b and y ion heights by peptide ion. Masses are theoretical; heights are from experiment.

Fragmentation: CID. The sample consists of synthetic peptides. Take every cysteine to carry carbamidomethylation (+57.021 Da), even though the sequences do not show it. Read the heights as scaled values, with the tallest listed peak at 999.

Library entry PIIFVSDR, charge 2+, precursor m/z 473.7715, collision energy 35
(175.119,50) (y1)
(211.144,370) (b2)
(290.146,20) (y2)
(324.228,180) (b3)
(368.703,10) (y6²⁺)
(377.178,130) (y3)
(570.365,70) (b5)
(623.315,579) (y5)
(657.397,10) (b6)
(736.399,999) (y6)
(772.424,30) (b7)
(849.483,50) (y7)

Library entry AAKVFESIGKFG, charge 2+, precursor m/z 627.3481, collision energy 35
(223.108,150) (y2)
(271.176,120) (b3)
(351.203,120) (y3)
(369.195,10) (y7²⁺)
(370.245,609) (b4)
(408.224,320) (y4)
(452.250,10) (b9²⁺)
(516.298,90) (b10²⁺)
(517.313,300) (b5)
(521.308,100) (y5)
(556.311,619) (y10²⁺)
(589.832,999) (b11²⁺)
(591.830,140) (y11²⁺)
(608.340,400) (y6)
(646.356,310) (b6)
(733.388,110) (b7)
(737.383,270) (y7)
(846.472,480) (b8)
(884.451,939) (y8)
(903.493,250) (b9)
(983.520,500) (y9)
(1031.588,420) (b10)
(1111.615,40) (y10)

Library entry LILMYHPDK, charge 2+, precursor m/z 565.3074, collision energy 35
(227.175,230) (b2)
(262.140,20) (y2)
(340.259,110) (b3)
(359.193,220) (y3)
(452.223,500) (y7²⁺)
(471.300,40) (b4)
(496.251,100) (y4)
(508.765,70) (y8²⁺)
(634.363,30) (b5)
(659.315,260) (y5)
(771.422,170) (b6)
(790.355,360) (y6)
(903.439,999) (y7)
(983.502,50) (b8)
(1016.523,20) (y8)